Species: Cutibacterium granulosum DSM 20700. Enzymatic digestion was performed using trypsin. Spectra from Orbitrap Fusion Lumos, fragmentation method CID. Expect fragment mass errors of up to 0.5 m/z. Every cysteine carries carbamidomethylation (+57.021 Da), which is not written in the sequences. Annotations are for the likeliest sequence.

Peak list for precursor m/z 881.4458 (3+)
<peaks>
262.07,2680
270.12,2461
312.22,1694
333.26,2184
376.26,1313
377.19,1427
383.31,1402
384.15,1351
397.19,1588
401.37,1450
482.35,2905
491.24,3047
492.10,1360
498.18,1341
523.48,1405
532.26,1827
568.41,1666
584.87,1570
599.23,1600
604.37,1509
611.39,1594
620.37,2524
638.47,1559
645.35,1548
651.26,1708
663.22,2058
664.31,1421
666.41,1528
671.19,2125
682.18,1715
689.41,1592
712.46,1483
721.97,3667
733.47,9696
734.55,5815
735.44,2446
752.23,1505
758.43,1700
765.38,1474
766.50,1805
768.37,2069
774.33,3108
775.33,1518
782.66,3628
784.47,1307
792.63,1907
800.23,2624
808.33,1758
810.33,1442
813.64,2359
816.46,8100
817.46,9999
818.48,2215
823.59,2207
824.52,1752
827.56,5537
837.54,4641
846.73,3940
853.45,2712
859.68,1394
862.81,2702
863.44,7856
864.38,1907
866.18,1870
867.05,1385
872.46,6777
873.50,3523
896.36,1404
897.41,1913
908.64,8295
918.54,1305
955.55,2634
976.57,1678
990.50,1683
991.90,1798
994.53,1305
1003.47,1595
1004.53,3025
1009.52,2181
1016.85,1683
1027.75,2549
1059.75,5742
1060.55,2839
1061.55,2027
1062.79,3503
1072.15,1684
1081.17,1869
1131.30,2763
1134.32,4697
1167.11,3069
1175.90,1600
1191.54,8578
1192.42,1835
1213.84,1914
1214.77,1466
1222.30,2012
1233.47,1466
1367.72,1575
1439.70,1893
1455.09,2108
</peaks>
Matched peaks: b22++ 1191.54 | y16++ 908.64 | y7+ 816.46 | b8+ 827.56 | b21++ 1134.32 | y13++ 774.33 | y4+ 491.24 | b5+ 482.35 | y2+ 262.07 | b3+ 270.12 | y19++ 1081.17 | y18++ 1016.85 | b6+ 611.39 | b13+ 1367.72 | b7+ 712.46 | b4+ 383.31 | y4+ 13C 492.10 | y3+ 376.26
Call: VVAIVETDGPDR(cit)NSPFKPIDDNSR
How sure: 65%
Runners-up: VVAIVETDGPDRN(deam)SPFKPIDDNSR (20%); VVAIVETDGPDRNSPFKPIDDN(deam)SR (5%)
Source protein: Acetyl-CoA hydrolase (L860_06380, A0A9X5R3K9)
Protein positions: 216-239
Neutral mass: 2641.316 Da